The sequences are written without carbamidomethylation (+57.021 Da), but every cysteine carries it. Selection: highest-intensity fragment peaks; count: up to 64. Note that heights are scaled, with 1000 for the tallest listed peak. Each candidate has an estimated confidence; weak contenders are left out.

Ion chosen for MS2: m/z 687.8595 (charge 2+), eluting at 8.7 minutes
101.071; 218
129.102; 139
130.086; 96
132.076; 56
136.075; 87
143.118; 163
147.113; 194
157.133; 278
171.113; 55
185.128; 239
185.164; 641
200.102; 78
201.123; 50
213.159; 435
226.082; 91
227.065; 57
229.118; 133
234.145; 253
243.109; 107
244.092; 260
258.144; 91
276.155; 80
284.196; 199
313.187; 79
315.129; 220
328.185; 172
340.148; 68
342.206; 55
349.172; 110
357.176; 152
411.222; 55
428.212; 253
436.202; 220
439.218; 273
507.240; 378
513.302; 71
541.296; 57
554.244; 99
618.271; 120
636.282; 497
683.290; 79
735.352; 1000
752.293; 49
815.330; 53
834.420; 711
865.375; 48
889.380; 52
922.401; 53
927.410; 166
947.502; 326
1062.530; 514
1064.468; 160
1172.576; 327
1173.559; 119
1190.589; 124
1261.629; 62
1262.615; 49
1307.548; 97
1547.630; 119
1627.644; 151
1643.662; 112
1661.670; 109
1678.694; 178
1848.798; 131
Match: LAQDLVVEASDSK (0.99)
Chemical formula: C58H99N15O23; Monoisotopic mass: 1373.7038 Da; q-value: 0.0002; Observed mass: 1373.704 Da; Order taken from the database: none
Interpreted peaks: 101.071 = Imm-Q, 129.102 = y1-H2O, 130.086 = y1-NH3, 147.113 = y1, 157.133 = a2, 185.128 = b2, 185.164 = int(LV-CO), 200.102 = int(AQ), 201.123 = int(DL-CO), 213.159 = int(LV), 229.118 = int(DL), 234.145 = y2, 244.092 = int(QD), 313.187 = b3, 315.129 = int(AQD), 328.185 = int(DLV), 349.172 = y3, 357.176 = int(QDL), 428.212 = b4, 436.202 = y4, 507.240 = y5, 513.302 = a5, 541.296 = b5, 618.271 = y6-H2O, 636.282 = y6, 735.352 = y7, 834.420 = y8, 947.502 = y9, 1062.530 = y10, 1172.576 = y11-H2O, 1173.559 = y11-NH3, 1190.589 = y11, 1261.629 = y12

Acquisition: Digestion protease: trypsin. Measured on Orbitrap Fusion Lumos.